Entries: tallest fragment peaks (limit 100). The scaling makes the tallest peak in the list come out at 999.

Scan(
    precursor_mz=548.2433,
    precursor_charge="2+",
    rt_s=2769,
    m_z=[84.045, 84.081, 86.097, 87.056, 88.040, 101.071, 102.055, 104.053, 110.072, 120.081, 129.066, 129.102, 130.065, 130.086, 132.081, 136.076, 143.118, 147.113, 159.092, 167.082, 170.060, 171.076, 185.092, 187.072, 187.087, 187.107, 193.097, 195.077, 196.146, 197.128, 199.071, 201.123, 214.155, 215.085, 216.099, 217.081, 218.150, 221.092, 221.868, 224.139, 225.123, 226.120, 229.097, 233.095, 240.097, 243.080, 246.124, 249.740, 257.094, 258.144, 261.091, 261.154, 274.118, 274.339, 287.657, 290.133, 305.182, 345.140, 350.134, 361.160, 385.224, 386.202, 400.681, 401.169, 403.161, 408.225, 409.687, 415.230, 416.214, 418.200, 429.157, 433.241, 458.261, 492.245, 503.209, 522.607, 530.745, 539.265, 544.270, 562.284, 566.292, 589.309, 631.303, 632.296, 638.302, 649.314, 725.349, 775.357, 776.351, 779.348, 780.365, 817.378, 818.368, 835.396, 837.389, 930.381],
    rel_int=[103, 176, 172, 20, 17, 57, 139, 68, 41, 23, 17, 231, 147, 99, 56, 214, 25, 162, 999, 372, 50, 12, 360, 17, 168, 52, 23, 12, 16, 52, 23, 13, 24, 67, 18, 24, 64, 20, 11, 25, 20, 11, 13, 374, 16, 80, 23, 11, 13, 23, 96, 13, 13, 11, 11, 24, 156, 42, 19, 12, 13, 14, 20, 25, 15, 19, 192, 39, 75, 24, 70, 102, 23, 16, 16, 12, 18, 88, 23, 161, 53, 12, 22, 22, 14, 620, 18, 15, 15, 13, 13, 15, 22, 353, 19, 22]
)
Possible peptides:
* EMWSEQSAK (prob. 0.99)
Chemical formula: C46H70N12O17S
Monoisotopic mass: 1094.4703 Da
Error: +1.6 ppm
Protein: High mobility group protein B2 (HMGB2, P26583)
Residues: 131-139
Protein's organism: Homo sapiens
Observed mass: 1094.472 Da
Identified fragments:
147.113 → y1
218.150 → y2
305.182 → y3
433.241 → y4
562.284 → y5
649.314 → y6
835.396 → y7
418.200 → y7 2+
261.091 → b2
129.102 → y1-H2O
130.086 → y1-NH3
201.123 → y2-NH3
415.230 → y4-H2O
416.214 → y4-NH3
544.270 → y5-H2O
631.303 → y6-H2O
817.378 → y7-H2O
818.368 → y7-NH3
409.687 → y7-NH3 2+
243.080 → b2-H2O
429.157 → b3-H2O
102.055 → a1
233.095 → a2
199.071 → internal SE-H2O
216.099 → internal QS
217.081 → internal SE
246.124 → internal WS-CO
274.118 → internal WS
345.140 → internal SEQ
403.161 → internal WSE
84.045 → immonium E-H2O
84.081 → immonium K-NH3
101.071 → immonium Q
104.053 → immonium M
159.092 → immonium W

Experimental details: Taxon: Homo sapiens. Fragmentation type: HCD.